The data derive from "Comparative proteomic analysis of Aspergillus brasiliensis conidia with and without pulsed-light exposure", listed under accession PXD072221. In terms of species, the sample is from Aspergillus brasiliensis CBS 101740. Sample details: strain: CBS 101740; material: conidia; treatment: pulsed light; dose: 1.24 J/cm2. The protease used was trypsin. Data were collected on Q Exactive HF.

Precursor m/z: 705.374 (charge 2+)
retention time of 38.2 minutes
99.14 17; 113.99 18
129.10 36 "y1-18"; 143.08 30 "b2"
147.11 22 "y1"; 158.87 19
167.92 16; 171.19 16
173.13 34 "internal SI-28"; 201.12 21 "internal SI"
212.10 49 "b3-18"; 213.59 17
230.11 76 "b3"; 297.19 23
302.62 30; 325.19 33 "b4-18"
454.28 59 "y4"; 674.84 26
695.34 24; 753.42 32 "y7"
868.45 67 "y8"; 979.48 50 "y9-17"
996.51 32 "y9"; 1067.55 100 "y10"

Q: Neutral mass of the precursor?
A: The neutral mass is 1408.733 Da, from (m/z − 1.00728) × 2.

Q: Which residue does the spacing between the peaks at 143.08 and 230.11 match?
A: The peaks are 87.03 apart, matching serine (S) with residue mass 87.03.

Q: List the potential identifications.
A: AASIAQDALDHGLK
Posterior probability: 0.99

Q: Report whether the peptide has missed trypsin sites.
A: Zero missed sites.

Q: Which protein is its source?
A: Aconitate hydratase, mitochondrial (ASPBRDRAFT_40905, A0A1L9UNG2), residues 377 to 390.

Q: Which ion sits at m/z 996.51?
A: Peak at m/z 996.51, assigned y9: the last 9 residues (QDALDHGLK), charge 1+.